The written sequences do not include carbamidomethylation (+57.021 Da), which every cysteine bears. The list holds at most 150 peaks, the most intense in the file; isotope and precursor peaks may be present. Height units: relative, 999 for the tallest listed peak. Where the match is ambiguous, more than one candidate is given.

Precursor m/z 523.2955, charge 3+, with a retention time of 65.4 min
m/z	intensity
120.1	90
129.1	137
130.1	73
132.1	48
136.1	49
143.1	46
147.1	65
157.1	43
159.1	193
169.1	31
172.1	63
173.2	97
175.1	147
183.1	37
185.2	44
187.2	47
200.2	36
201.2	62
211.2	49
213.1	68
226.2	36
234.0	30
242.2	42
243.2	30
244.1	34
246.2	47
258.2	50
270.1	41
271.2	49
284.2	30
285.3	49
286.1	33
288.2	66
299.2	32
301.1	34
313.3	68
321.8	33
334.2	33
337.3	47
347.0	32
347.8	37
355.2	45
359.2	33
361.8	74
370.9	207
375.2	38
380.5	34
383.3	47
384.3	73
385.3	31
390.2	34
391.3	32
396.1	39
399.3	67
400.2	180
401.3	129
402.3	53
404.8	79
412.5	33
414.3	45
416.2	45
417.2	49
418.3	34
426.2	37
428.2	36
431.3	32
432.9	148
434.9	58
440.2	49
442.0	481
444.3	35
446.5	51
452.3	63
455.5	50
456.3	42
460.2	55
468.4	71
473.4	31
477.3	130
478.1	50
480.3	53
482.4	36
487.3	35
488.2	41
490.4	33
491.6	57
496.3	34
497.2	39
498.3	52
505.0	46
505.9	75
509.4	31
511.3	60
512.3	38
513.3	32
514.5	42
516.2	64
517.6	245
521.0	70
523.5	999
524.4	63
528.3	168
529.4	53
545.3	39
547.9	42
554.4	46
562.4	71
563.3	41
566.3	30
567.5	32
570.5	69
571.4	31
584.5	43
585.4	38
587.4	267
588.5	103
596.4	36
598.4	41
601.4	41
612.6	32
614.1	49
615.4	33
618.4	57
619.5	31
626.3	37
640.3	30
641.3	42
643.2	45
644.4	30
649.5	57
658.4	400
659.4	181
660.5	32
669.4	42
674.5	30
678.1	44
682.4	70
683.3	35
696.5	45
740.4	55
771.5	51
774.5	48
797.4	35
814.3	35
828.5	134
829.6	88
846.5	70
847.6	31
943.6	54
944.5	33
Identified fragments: 658.4 y5+, 587.4 y4+, 517.6 p-H2O+++, 370.9 b6++, 159.1 imm(W), 659.4 y5+ isotope, 400.2 b3+, 528.3 b4+, 175.1 y1+, 129.1 a1+, 828.5 y7+, 401.3 y3+, 588.5 y4+ isotope, 829.6 y7+ isotope, 521.0 y9++, 399.3 b7++, 288.2 y2+, 740.4 b6+, 943.6 y8+, 529.4 b4+ isotope, 771.5 y6+, 285.3 b2+, 271.2 y2-NH3+, 143.1 b2++, 584.5 b10++, 157.1 y1-H2O+, 797.4 b7+, 944.5 y8+ isotope
Peptide candidates:
1. RQDKPDGIAWIIR - 0.90
2. RQDKPDGIAWILR - 0.10
Mods: none
Molecular formula: C70H114N22O19
Precursor error: +1.0 ppm
Cleavages seen: 11 of 12
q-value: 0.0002
Measured neutral mass: 1566.865 Da

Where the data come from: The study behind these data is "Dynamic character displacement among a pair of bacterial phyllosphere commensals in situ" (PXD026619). Organisms in this study: Rhizobium sp. Leaf68 and Sphingomonas sp. Leaf257. Proteins were proteolysed with trypsin. Note that the data were acquired on Orbitrap Fusion with HCD fragmentation. Fragments were measured at unit resolution, so match them within 0.5 m/z.